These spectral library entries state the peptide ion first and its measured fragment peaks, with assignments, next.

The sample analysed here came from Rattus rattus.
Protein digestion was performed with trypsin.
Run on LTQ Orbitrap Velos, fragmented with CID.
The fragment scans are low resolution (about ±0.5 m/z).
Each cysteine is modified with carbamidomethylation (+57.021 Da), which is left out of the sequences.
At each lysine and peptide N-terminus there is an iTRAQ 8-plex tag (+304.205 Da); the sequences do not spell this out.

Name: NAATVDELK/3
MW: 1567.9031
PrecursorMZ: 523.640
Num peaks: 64
201.2 27
219.3 39
221.3 15
245.2 91
282.8 27 y2++
305.4 33
316.3 21
322.9 42 b4-H2O++
331.9 34 b4++
344.3 37
358.4 50
372.3 132 b5-H2O++
372.9 51
381.3 35 b5++
387.3 19
388.5 18
405.0 30 y4++
419.4 48 b1
430.0 60
438.9 84 b6++
445.4 46
450.6 67
451.4 999 y1
452.4 130 y1 iso1
454.5 36 y5++
472.0 22
474.2 18
488.5 22
489.4 34
490.3 80 b2
491.4 16 b2 iso1
494.4 89 b7-H2O++
527.9 16
537.0 23
550.9 44 b8-H2O++
560.0 221 b8++
561.3 142 b3
562.4 24 b3 iso1
563.5 25
564.5 304 y2
565.5 61 y2 iso1
633.1 200
634.0 16
643.4 20
644.4 89 b4-H2O
645.4 22
662.5 144 b4
663.4 37 b4 iso1
674.1 37
675.2 83
676.2 173
693.5 71 y3
701.5 17
743.5 26 b5-H2O
761.5 198 b5
762.5 53 b5 iso1
790.6 30
808.6 140 y4
809.6 43 y4 iso1
876.6 51 b6
877.6 18 b6 iso1
1005.6 251 b7
1006.6 102 b7 iso1
1135.6 16
Posterior probability: 99%

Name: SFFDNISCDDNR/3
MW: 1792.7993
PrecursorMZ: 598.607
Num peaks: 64
200.2 27
201.2 95
203.2 41
213.1 32
219.3 40
230.2 42
248.1 50
263.2 38
272.3 62 y2-NH3
276.2 40
289.3 277 y2
290.3 45
298.3 34
305.4 67
340.2 27
374.4 120
377.3 77
383.9 160 y6++
392.4 109 b1
404.3 98 y3
440.4 42 y7++
451.4 96
452.5 48
458.4 67
478.3 46
492.5 60
497.3 28 y8++
501.0 93
505.5 45
506.5 109
514.9 382 b6++
515.9 63
519.2 183 y4
520.3 56 y4 iso1
521.4 63 b2-H2O
522.4 33
539.4 207 b2
540.5 84 b2 iso1
541.3 37
549.7 72
550.5 66
558.5 147 b7++
601.4 40
611.3 29
629.5 28
679.3 376 y5
680.4 119 y5 iso1
681.3 44
686.5 108 b3
687.5 37 b3 iso1
707.5 27
733.6 62
748.4 35 y6-H2O
749.4 57 y6-NH3
766.4 999 y6
767.4 336 y6 iso1
768.4 118
801.5 62 b4
802.5 33 b4 iso1
915.6 234 b5
916.5 116 b5 iso1
917.6 37
1028.6 107 b6
1029.6 39 b6 iso1
Posterior probability: 99%

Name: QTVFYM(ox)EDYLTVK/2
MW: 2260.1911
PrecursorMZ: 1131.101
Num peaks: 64
433.3 127 b1
451.4 234 y1
452.4 41 y1 iso1
516.3 80 b2-H2O
534.3 69 b2
550.4 58 y2
615.5 80 b3-H2O
633.4 140 b3
634.5 55
651.4 112 y3
780.5 147 b4
781.6 58 b4 iso1
927.7 208 y5
928.7 79 y5 iso1
943.6 121 b5
944.6 71 b5 iso1
1042.8 56 y6
1043.7 37 y6 iso1
1090.6 162 b6
1091.3 43
1099.4 999
1100.2 273
1254.8 43
1270.7 105
1271.6 65
1334.6 158 b8
1335.7 117 b8 iso1
1417.8 50
1481.8 60 y9
1482.8 44 y9 iso1
1497.7 57 b9
1498.8 56 b9 iso1
1546.8 49
1547.8 53
1564.8 87
1565.8 80
1566.8 37
1610.8 123 b10
1611.8 98 b10 iso1
1612.7 38
1628.8 88 y10
1629.8 136
1630.8 80
1693.8 55 b11-H2O
1694.8 68 b11-NH3
1728.0 38 y11
1729.0 110
1729.9 69
1765.0 69
1766.0 65
1793.1 81
1794.0 103 b12-NH3
1795.0 42 b12-NH3 iso1
1810.9 72
1812.0 102 y12-NH3
1829.1 68 y12
1830.1 70 y12 iso1
1892.9 80
1893.9 114
1895.0 53
1956.7 107
1957.7 150
1958.6 100
1978.7 40
Posterior probability: 99%

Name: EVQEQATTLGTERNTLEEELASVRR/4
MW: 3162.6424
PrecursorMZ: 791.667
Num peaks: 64
351.3 215 y6++
415.7 112
434.3 788 b1
435.3 183 b1 iso1
451.2 112
480.4 181 y8++
495.1 192
525.0 121
533.3 438 b2
571.4 175 y5-NH3
587.4 125
588.4 163 y5
661.4 489 b3
701.5 104 y6
725.9 104
835.4 157 y22+++
872.5 275
877.9 134
878.7 124
884.7 114
893.8 112
900.8 164
901.7 152
905.8 132
911.2 652 y24+++
914.1 109
918.7 214 b5
919.5 105 b5 iso1
922.2 442
923.0 181
930.7 171 y16++
942.5 167 y8-NH3
948.2 418
954.2 999
954.9 331
959.8 124
976.6 124
978.8 227
982.2 189 b15++
983.0 300
987.6 159
988.5 125
989.6 176 b6
997.6 507 b24+++
1001.1 271
1002.5 366
1003.5 258
1006.8 263
1007.9 453
1008.8 171
1030.6 132
1039.3 127
1058.7 103
1071.3 104
1079.8 195
1080.8 112
1088.4 131 y19++ or y9
1102.9 187
1103.8 198
1116.5 105
1167.9 147 b18++
1173.6 106 b8-H2O
1232.2 234 b19++
1279.6 133
Posterior probability: 99%

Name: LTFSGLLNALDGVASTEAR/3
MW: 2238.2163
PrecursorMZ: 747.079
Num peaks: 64
246.3 114 y2
375.3 117 y3
414.3 41
418.3 169 b1
476.4 283 y4
477.2 60 y4 iso1
518.1 44
519.3 126
527.3 406
528.3 87
545.3 43
563.3 621 y5
564.4 114 y5 iso1
575.9 90 b8++
598.3 78
602.7 116 y12++ or b9-H2O++
611.5 999 b9++
612.4 57
616.4 81 y6-H2O
617.5 38 y6-H2O iso1
634.4 639 y6
635.4 199 y6 iso1
659.3 74
666.4 72 b3
668.0 312 b10++
669.0 82
679.5 41
715.7 50 y14++
716.5 59
754.2 481 b12++
772.6 48 y8-H2O
789.6 128
790.5 399 y8
791.6 112 y8 iso1
795.0 42
803.5 357 b13++
804.2 338
810.7 83
830.6 77
839.3 735 b14++
840.1 145
869.4 128
874.5 54
880.3 37
882.8 99 b15++
887.7 42
905.5 266 y9
906.6 131 y9 iso1
915.3 54
923.8 324
924.6 119
988.9 145 b17-H2O++
998.0 60
1018.6 63 y10
1019.6 84
1032.9 69
1033.7 60
1036.8 132 b7
1037.7 73 b7 iso1
1089.7 38 y11
1150.8 58 b8
1151.9 38 b8 iso1
1221.8 98 b9
1222.8 68 b9 iso1
Posterior probability: 99%